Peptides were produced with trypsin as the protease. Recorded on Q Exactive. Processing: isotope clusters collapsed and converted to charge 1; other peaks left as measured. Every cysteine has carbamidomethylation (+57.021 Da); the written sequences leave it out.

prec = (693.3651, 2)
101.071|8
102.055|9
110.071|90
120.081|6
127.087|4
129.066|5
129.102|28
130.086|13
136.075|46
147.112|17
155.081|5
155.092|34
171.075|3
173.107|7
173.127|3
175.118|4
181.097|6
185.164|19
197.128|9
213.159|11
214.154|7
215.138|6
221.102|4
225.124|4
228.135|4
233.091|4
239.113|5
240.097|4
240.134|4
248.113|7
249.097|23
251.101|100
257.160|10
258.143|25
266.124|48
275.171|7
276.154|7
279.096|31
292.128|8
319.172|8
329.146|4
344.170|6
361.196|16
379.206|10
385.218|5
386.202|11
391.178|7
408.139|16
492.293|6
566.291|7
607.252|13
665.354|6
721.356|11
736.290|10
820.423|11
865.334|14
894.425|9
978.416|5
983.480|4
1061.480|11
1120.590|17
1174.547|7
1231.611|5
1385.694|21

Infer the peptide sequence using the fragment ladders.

The neutral mass calculated from the precursor m/z 693.3651 and charge 2+ is 1384.716 Da.

y ladder (C-terminus first), start = water + proton (19.018):
y1 147.112: +128.094 = K
y2 275.171: +128.059 = Q
y4 566.291: +291.120 = a gap (could be Q + Y, in either order)
y5 665.354: +99.063 = V
y7 894.425: +229.071 = a gap (could be D + N, in either order)
y9 1120.590: +226.165 = maybe L/I + L/I
Step from the last y ion to MH+: 265.13 = a gap (could be H + Q, in either order)

The b ions, taken from the N-terminus, build up from a proton (1.007):
b2 266.124: +265.117 = a gap (could be H + Q, in either order)
b3 379.206: +113.082 = L/I
b4 492.293: +113.087 = L/I
b6 721.356: +229.063 = a gap (could be D + N, in either order)
b7 820.423: +99.067 = V
b8 983.480: +163.057 = Y
Step from the last b ion to MH+ less water: 384.23 = a stretch that the mass alone does not identify

The complement of y 275.171 lies 128.08 from b 983.480: Q

These steps get as far as {265.117}LL{229.063}VYQQK, leaving the gaps open. I and L are not distinguished.

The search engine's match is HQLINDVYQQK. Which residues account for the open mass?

The gap of 265.117 is HQ, calculated 265.117.
The gap of 229.063 is ND, calculated 229.070.
Its calculated mass is 1384.710 Da, and the precursor gives 1384.716.

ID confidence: 0.99
Fragment annotation: y1 +K at 147.112, y2 +Q at 275.171, y4 +YQ at 566.291, y5 +V at 665.354, y7 +ND at 894.425, y9 +LI at 1120.590, b2 +HQ at 266.124, b3 +L at 379.206, b4 +I at 492.293, b6 +ND at 721.356, b7 +V at 820.423, b8 +Y at 983.480, y1-H2O at 129.102, y1-NH3 at 130.086, y2-H2O at 257.160, y2-NH3 at 258.143, y3-H2O at 385.218, y3-NH3 at 386.202, y10-NH3 at 1231.611, b2-H2O at 248.113, b2-NH3 at 249.097, b3-H2O at 361.196, internal-IN at 228.135, internal-YQ at 292.128, internal-NDV at 329.146, immonium Q at 101.071, immonium H at 110.071, immonium Y at 136.075